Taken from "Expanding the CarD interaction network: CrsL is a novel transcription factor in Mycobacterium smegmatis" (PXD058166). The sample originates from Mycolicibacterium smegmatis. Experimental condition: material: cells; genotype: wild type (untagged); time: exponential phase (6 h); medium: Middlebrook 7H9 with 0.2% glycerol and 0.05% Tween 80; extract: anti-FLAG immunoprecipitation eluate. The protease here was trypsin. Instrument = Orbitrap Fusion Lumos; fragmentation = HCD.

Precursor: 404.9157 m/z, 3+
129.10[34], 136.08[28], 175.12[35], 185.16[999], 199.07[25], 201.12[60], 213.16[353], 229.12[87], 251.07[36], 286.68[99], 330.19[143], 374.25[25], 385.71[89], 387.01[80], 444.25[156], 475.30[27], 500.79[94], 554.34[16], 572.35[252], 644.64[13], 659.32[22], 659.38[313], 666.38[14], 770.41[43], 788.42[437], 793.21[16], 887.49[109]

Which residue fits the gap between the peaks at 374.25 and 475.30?
The gap comes to 101.05. The residue that fits is threonine (T), residue mass 101.05.

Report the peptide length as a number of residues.
The peptide has 11 residues.

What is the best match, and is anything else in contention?
LVIVESPTKAR
Conf.: very strong
Next best: n/a

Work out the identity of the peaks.
175.12 y1, 185.16 a2, 201.12 internal VE-CO, 213.16 b2, 229.12 internal VE, 286.68 y5 2+, 330.19 y6 2+, 374.25 y3, 385.71 y7-H2O 2+, 444.25 y8 2+, 475.30 y4, 500.79 y9 2+, 554.34 y5-H2O, 572.35 y5, 659.38 y6, 770.41 y7-H2O, 788.42 y7, 887.49 y8

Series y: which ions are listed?
y1, y3, y4, y5, y6, y7, y8 and y9.